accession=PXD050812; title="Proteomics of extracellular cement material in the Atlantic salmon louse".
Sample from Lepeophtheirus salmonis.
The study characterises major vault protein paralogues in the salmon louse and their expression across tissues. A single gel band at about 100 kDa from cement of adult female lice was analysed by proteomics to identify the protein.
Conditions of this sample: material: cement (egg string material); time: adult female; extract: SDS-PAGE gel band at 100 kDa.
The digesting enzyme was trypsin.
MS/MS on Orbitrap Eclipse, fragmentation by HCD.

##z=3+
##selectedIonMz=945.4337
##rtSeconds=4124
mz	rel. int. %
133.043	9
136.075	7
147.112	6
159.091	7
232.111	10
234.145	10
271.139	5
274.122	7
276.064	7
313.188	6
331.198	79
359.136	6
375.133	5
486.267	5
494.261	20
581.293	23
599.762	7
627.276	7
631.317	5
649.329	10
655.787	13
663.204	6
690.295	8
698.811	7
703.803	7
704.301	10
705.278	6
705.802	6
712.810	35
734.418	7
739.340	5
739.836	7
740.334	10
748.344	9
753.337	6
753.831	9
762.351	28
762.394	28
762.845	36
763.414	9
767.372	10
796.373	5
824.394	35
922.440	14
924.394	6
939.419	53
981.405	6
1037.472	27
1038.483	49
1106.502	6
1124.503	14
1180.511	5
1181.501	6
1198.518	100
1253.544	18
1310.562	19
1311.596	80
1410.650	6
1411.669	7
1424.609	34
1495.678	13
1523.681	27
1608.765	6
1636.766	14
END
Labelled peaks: 147.112 (y1 +K); 234.145 (y2 +S); 331.198 (y3 +P); 494.261 (y4 +Y); 581.293 (y5 +S); 767.372 (y6 +W); 824.394 (y7 +G); 939.419 (y8 +D); 1038.483 (y9 +V); 1198.518 (y10 +C(cam)); 599.762 (y10++); 1311.596 (y11 +I); 486.267 (b4); 649.329 (b5 +Y); 922.440 (b7 +IC(cam)); 1037.472 (b8 +D); 1124.503 (b9 +S); 1253.544 (b10 +E); 627.276 (b10++); 1310.562 (b11 +G); 655.787 (b11++); 1424.609 (b12 +N); 712.810 (b12++); 1523.681 (b13 +V); 1636.766 (b14 +I); 313.188 (y3-H2O); 1180.511 (y10-H2O); 1181.501 (y10-NH3); 631.317 (b5-H2O); 1106.502 (b9-H2O); 703.803 (b12-H2O++); 704.301 (b12-NH3++); 753.337 (b13-H2O++); 753.831 (b13-NH3++); 1495.678 (a13); 1608.765 (a14); 271.139 (internal-GNV); 274.122 (internal-IC(cam)); 276.064 (internal-C(cam)D); 359.136 (internal-DGW); 375.133 (internal-C(cam)VD); 133.043 (immonium C(cam)); 136.075 (immonium Y); 159.091 (immonium W)
Assignment: LTDRYIC(cam)DSEGNVIC(cam)VDGWSYPSK (confidence 99%)
PTMs: carbamidomethylation on C7 and carbamidomethylation on C15
Elemental formula: C122H184N32O42S2
Monoisotopic mass: 2833.2687 Da
Backbone bonds with an ion: 19 of 23
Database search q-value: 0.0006